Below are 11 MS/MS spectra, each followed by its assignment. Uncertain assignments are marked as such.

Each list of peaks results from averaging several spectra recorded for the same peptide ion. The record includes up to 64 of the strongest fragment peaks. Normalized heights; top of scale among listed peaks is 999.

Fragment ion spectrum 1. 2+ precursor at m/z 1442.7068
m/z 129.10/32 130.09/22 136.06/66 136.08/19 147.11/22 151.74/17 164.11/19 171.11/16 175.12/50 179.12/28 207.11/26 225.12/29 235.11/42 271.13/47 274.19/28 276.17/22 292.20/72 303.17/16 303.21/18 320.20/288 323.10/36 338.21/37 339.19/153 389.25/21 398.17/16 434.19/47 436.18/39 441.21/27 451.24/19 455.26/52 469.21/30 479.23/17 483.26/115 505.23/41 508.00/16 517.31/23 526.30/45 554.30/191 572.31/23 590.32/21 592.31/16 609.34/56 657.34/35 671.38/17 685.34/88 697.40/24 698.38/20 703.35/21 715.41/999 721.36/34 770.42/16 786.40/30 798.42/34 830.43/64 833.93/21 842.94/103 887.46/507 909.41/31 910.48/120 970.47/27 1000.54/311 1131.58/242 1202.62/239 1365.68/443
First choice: AWHS[+79.9663]SSETIAKIKYAMIGDPTGALTR
Certainty: 35%
Lower-ranked matches: AWHSS[+79.9663]SETIAKIKYAMIGDPTGALTR, probability 20%; AWHSSS[+79.9663]ETIAKIKYAMIGDPTGALTR, probability 20%; AWHSSSET[+79.9663]IAKIKYAMIGDPTGALTR, probability 20%
Taxon: Escherichia coli
Annotated peaks under the best match:
immonium Y 136.08
internal IG 171.11
y1 175.12
internal YA-CO 207.11
internal YA 235.11
y2 276.17
y3 389.25
internal YAMI 479.23
y5 517.31
y7-H2O 697.40
y7-NH3 698.38
y7 715.41
y8 830.43
y9 887.46
y10 1000.54
y11 1131.58
y12 1202.62
y13 1365.68

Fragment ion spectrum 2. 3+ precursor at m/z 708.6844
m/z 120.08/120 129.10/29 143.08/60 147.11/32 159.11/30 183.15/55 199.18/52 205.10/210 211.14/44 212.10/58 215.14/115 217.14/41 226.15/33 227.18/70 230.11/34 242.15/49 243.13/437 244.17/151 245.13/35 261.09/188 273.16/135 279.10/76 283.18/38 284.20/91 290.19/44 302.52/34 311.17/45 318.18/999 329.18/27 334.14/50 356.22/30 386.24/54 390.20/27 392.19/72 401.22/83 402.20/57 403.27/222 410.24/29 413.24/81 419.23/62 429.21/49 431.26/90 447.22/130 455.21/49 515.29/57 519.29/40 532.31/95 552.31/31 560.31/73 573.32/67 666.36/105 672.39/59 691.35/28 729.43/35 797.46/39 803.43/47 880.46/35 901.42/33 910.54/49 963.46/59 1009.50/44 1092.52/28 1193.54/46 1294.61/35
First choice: AASVAGLM[+15.9949]ITTEC[+57.0215]MVTDLPK
Certainty: 90%
Monoisotopic mass: 2123.0312 Da
Explained intensity: 16%
Cleavages seen: 12 of 19
Taxon: Escherichia coli
Annotated peaks:
y1-H2O 129.10
b2 143.08
y1 147.11
b3-H2O 212.10
y2-H2O 226.15
b3 230.11
y2 244.17
b4-H2O 311.17
b4 329.18
b7-H2O 552.31
y5 573.32
y6 672.39
y7 803.43
y8 963.46
y9 1092.52
y10 1193.54
y11 1294.61

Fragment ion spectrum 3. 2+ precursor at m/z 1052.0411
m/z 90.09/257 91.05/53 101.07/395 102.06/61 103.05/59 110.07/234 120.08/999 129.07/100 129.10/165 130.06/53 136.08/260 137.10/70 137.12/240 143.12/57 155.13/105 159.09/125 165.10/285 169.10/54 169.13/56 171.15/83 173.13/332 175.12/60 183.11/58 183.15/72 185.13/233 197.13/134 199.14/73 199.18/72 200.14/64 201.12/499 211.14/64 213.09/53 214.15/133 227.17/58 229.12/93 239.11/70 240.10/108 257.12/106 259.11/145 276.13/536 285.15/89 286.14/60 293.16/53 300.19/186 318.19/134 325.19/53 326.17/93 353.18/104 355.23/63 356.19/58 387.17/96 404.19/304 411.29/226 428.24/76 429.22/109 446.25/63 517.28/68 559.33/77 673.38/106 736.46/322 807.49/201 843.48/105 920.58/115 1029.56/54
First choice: FQQLLGDGSQWGLNLQYK[+8.0142]
Certainty: 99%
Monoisotopic mass: 2102.0676 Da
Explained intensity: 45%
Cleavages seen: 10 of 17
Taxon: Escherichia coli
Annotated peaks:
immonium Q 101.07
immonium F 120.08
immonium Y 136.08
y1-H2O 137.12
y1 155.13
immonium W 159.09
b2-NH3 259.11
b2 276.13
internal GLN 285.15
internal LGD 286.14
y2 318.19
internal QLL 355.23
internal NLQ 356.19
b3-NH3 387.17
b3 404.19
y3-H2O 428.24
y3-NH3 429.22
y3 446.25
b4 517.28
y4 559.33
y5 673.38
y7 843.48
y8 1029.56

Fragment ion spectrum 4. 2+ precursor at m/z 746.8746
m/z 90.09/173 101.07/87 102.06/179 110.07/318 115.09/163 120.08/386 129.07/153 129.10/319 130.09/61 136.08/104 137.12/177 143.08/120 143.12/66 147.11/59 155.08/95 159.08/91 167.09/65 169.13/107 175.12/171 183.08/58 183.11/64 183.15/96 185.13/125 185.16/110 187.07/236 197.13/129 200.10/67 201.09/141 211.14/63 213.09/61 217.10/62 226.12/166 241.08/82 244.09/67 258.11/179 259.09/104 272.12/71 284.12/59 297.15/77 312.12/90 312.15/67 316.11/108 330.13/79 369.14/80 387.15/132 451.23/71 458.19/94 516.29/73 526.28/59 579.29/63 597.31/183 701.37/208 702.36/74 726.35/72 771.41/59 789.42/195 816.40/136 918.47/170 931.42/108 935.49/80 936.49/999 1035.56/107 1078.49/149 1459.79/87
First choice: AGEEAVPLEAGHR[+10.0083]F
Certainty: 99%
Monoisotopic mass: 1491.7346 Da
Explained intensity: 39%
Cleavages seen: 8 of 13
Taxon: Escherichia coli
Annotated peaks:
a2 101.07
immonium E 102.06
immonium H 110.07
immonium F 120.08
b2 129.07
b3 258.11
internal EEA-H2O 312.12
internal GEE 316.11
internal EEA 330.13
b4-H2O 369.14
b4 387.15
b5 458.19
y4 526.28
y5 597.31
y6 726.35
y8 936.49
y9 1035.56

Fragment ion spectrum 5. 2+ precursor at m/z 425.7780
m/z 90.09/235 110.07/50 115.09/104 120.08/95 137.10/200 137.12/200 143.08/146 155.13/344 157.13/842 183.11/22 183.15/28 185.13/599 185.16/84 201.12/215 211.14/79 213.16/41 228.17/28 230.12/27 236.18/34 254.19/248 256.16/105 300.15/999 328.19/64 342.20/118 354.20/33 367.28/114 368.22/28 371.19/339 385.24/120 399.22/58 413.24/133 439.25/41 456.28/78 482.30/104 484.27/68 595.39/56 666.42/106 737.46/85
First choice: LAALDLVK[+8.0142]
Certainty: 99%
Monoisotopic mass: 849.5415 Da
Explained intensity: 80%
Cleavages seen: 7 of 7
Taxon: Escherichia coli
Annotated peaks:
internal AA-CO 115.09
y1-H2O 137.12
internal AA 143.08
y1 155.13
a2 157.13
b2 185.13
internal LV-CO 185.16
internal LV 213.16
a3 228.17
y2-H2O 236.18
y2 254.19
b3 256.16
internal ALD 300.15
internal DLV 328.19
internal LDL 342.20
y3 367.28
internal AALD 371.19
internal ALDL 413.24
a5 456.28
y4 482.30
b5 484.27
y5 595.39
y6 666.42
y7 737.46

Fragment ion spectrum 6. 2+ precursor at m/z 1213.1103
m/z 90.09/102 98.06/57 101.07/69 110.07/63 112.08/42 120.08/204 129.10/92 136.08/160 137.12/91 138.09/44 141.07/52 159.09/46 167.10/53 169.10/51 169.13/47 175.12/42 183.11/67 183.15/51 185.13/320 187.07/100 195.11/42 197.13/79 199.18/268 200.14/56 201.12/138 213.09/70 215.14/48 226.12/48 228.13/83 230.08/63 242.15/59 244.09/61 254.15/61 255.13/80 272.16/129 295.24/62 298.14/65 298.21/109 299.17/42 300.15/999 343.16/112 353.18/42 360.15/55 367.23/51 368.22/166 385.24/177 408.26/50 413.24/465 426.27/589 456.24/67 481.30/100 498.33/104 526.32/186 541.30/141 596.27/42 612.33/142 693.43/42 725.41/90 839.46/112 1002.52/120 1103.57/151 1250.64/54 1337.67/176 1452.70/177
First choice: ADILLLDN[+0.9840]IDSFTYN[+0.9840]LADQLR
Certainty: 20%
Lower-ranked matches: ADILLLDN[+0.9840]IDSFTYNLADQ[+0.9840]LR, probability 20%; ADILLLDNIDSFTYN[+0.9840]LADQLR[+0.9840], probability 15%; ADILLLDNIDSFTYN[+0.9840]LADQ[+0.9840]LR, probability 15%
Annotated peaks under the best match:
immonium Q 101.07
immonium F 120.08
immonium Y 136.08
y1 175.12
b2 187.07
a3 272.16
b3 300.15
a4 385.24
b4 413.24
a5 498.33
b5 526.32

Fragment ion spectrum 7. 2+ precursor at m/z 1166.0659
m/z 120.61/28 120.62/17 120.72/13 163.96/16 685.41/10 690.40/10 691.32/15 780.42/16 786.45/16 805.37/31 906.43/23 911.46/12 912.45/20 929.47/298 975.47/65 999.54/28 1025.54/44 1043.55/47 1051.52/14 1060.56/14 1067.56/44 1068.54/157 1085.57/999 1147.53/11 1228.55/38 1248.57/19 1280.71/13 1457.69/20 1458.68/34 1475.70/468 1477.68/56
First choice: C[+57.0215]PDINKKVQTGDGINNDVDTK
Certainty: 90%
Monoisotopic mass: 2330.1172 Da
Explained intensity: 26%
Cleavages seen: 6 of 20
Taxon: Escherichia coli
Annotated peaks:
y6 691.32
y7 805.37
y9 975.47
y11 1147.53
y12 1248.57
y14-H2O 1457.69
y14-NH3 1458.68
y14 1475.70

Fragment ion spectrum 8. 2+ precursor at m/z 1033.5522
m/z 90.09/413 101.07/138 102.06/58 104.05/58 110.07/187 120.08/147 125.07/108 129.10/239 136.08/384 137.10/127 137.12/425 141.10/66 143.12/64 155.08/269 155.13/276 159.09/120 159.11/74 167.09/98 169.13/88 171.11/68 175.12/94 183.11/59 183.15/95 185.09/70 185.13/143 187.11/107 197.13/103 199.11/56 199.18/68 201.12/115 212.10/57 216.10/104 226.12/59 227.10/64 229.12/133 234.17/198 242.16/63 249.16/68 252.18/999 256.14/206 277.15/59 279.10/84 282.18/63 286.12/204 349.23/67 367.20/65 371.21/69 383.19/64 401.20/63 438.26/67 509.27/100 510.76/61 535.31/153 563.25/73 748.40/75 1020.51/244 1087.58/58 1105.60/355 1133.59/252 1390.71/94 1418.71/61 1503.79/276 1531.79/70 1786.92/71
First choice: R[+10.0083]AEAAPAATGGGIPGMLPWPK[+8.0142]
Certainty: 99%
Monoisotopic mass: 2065.0898 Da
Explained intensity: 48%
Cleavages seen: 10 of 20
Taxon: Escherichia coli
Annotated peaks:
immonium E 102.06
immonium M 104.05
y1-H2O 137.12
y1 155.13
immonium W 159.09
internal TGG 216.10
y2-H2O 234.17
y2 252.18
internal PGM 286.12
b3 367.20
y3 438.26
b5 509.27
b12++ 510.76
y4 535.31
b8 748.40
b12 1020.51
a13 1105.60
b13 1133.59
a16 1390.71
b16 1418.71
a17 1503.79
b17 1531.79

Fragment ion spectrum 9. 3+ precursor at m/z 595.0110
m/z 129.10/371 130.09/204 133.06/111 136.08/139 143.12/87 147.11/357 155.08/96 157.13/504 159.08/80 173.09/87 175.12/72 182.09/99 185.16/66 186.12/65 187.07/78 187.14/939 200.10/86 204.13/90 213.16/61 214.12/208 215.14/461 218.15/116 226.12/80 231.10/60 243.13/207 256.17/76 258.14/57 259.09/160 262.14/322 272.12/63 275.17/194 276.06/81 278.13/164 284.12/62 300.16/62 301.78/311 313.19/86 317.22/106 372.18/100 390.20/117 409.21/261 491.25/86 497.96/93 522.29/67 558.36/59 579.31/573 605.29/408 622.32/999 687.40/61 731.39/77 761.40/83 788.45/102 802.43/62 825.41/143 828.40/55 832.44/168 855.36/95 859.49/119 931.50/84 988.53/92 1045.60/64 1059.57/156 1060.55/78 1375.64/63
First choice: NLRRAIAEATEAGLLGK
Certainty: 90%
Monoisotopic mass: 1782.0112 Da
Explained intensity: 17%
Cleavages seen: 9 of 16
Taxon: Escherichia coli
Annotated peaks:
y1-H2O 129.10
y1-NH3 130.09
y1 147.11
y2-H2O 186.12
y2 204.13
y3 317.22
y6 558.36
y7 687.40
y8 788.45
y9 859.49
y10 988.53
y11 1059.57

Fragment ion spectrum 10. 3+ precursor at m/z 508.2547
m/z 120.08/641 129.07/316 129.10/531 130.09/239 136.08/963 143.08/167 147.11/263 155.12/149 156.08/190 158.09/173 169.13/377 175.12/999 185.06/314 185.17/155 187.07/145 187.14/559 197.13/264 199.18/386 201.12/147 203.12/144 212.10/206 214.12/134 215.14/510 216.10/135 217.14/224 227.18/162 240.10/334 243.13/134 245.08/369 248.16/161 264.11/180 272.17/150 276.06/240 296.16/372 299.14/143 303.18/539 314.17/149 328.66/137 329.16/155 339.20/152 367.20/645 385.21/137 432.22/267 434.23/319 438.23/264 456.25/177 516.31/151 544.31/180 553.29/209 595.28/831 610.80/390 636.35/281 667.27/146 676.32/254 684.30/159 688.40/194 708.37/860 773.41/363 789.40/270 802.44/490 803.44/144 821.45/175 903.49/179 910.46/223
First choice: QSEQQTLLYEQR
Certainty: 99%
Monoisotopic mass: 1521.7423 Da
Explained intensity: 29%
Cleavages seen: 7 of 11
Taxon: Escherichia coli
Annotated peaks:
immonium Y 136.08
y1-NH3 158.09
y1 175.12
b2 216.10
y2 303.18
y3 432.22
y4 595.28
b6-H2O 684.30
y5 708.37
y6-H2O 803.44
y6 821.45
b8-H2O 910.46

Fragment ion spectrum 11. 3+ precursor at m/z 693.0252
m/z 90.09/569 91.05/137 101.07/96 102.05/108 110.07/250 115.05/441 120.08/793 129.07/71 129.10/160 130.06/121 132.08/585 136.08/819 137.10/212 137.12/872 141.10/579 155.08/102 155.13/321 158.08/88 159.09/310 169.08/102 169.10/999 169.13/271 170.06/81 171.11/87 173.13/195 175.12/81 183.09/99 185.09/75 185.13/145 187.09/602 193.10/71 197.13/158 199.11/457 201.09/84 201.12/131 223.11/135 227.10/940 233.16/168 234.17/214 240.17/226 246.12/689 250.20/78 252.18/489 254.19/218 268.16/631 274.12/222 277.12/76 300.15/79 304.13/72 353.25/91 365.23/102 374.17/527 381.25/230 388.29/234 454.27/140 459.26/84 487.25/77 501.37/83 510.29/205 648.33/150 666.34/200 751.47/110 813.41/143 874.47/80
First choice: SWPEFIGTTSGYSYIK[+8.0142]PK[+8.0142]
Certainty: 90%
Monoisotopic mass: 2076.0539 Da
Explained intensity: 35%
Cleavages seen: 6 of 17
Taxon: Escherichia coli
Annotated peaks:
immonium E 102.05
immonium F 120.08
immonium Y 136.08
y1-H2O 137.12
y1 155.13
immonium W 159.09
y2-H2O 234.17
a2 246.12
y2 252.18
b2 274.12
internal PEF 374.17
y3 388.29
internal PEFI 487.25
y4 501.37
y6 751.47

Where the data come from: The sample under study is from Escherichia coli. Fragmentation mode: HCD.